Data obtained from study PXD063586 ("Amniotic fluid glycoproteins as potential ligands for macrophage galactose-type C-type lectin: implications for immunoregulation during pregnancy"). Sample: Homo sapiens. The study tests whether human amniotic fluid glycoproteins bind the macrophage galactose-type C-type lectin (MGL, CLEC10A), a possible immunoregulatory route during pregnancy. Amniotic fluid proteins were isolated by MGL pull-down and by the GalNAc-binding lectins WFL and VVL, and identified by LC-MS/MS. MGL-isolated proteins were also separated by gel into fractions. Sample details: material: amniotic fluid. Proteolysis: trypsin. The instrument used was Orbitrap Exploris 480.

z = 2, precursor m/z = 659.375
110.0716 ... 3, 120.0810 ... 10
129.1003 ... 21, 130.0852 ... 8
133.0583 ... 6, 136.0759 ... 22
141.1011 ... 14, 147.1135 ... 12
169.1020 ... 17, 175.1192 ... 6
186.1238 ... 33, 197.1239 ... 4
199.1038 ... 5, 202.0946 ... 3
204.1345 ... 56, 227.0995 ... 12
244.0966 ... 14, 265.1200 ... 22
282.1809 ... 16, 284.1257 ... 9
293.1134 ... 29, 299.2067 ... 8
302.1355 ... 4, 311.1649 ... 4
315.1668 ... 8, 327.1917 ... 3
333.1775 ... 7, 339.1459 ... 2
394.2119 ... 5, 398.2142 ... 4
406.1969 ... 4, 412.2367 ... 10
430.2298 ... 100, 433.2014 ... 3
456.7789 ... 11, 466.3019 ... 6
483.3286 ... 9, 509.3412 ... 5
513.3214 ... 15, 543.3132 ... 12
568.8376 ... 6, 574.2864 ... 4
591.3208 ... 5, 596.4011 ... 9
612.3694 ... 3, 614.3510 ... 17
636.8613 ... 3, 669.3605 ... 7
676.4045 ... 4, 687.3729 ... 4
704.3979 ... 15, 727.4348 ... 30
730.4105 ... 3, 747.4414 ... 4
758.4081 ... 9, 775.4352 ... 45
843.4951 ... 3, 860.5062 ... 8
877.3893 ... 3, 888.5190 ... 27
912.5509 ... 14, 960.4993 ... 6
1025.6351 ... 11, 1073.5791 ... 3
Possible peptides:
#1 YELK[Carbamidomethyl]LAIPEGK (high)
Monoisotopic mass: 1316.7340 Da
Backbone bonds with an ion: 9 of 10
Order not shown by the fragments: Y1-E2
Marked peaks: 147.1135: y1, 204.1345: y2, 333.1775: y3, 430.2298: y4, 543.3132: y5, 614.3510: y6, 727.4348: y7, 912.5509: y8, 456.7789: y8^2, 1025.6351: y9, 513.3214: y9^2, 293.1134: b2, 406.1969: b3, 704.3979: b5, 775.4352: b6, 888.5190: b7, 130.0852: y1-NH3, 186.1238: y2-H2O, 315.1668: y3-H2O, 568.8376: y10-H2O^2, 574.2864: b4-NH3, 687.3729: b5-NH3, 758.4081: b6-NH3, 265.1200: a2, 676.4045: a5, 747.4414: a6, 282.1809: int AIP, 284.1257: int PEG, 299.2067: int LK[Carbamidomethyl], 483.3286: int LK[Carbamidomethyl]LA, 136.0759: imm Y